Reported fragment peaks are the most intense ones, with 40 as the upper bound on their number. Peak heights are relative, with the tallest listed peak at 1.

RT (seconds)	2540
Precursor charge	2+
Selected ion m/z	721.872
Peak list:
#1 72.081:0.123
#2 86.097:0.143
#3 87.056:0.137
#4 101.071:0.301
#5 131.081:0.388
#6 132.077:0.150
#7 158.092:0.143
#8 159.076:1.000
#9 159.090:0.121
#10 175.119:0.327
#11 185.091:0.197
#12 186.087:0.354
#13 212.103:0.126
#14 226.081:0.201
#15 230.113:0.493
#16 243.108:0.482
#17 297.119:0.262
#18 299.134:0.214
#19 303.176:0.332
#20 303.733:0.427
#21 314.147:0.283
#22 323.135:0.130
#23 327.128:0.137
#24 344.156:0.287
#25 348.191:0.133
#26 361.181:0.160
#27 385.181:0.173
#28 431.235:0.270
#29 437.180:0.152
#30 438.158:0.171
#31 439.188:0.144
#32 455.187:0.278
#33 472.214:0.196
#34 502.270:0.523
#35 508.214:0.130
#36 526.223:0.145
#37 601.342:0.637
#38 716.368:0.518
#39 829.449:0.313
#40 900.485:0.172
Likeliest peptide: SAANQAALDVAQGAR (near certain)
Molecular formula: C58H99N21O22 | Monoisotopic mass: 1441.7274 Da | Intensity explained: 76% | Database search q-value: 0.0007 | Source protein: Aspartate--tRNA(Asp/Asn) ligase (aspS, A0ABM9MLX5) | Location: 51-65 | Taxon: Fructobacillus tropaeoli | Precursor neutral mass: 1441.729 Da | Termini: one end was not made by the enzyme | Order not fixed by the main ion series: S1-A2, G13-A14
Ion assignments: 175.119 (y1) | 303.176 (y3) | 431.235 (y4) | 502.270 (y5) | 601.342 (y6) | 716.368 (y7) | 829.449 (y8) | 900.485 (y9) | 159.076 (b2) | 230.113 (b3) | 344.156 (b4) | 472.214 (b5) | 158.092 (y1-NH3) | 212.103 (b3-H2O) | 327.128 (b4-NH3) | 455.187 (b5-NH3) | 526.223 (b6-NH3) | 131.081 (a2) | 186.087 (int AN) | 243.108 (int NQ) | 314.147 (int ANQ) | 385.181 (int AANQ) | 72.081 (imm(V)) | 86.097 (imm(L/I)) | 87.056 (imm(N)) | 101.071 (imm(Q))

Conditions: organism=Fructobacillus tropaeoli. The sample: strain: CRL 2034; material: cell-free extract; medium: MRSf; time: 24 h growth; extract: size-exclusion chromatography selenium peak fraction, trypsin digest. Proteins were proteolysed with trypsin. The peptide ions were fragmented by HCD; the mass spectrometer was Q Exactive HF.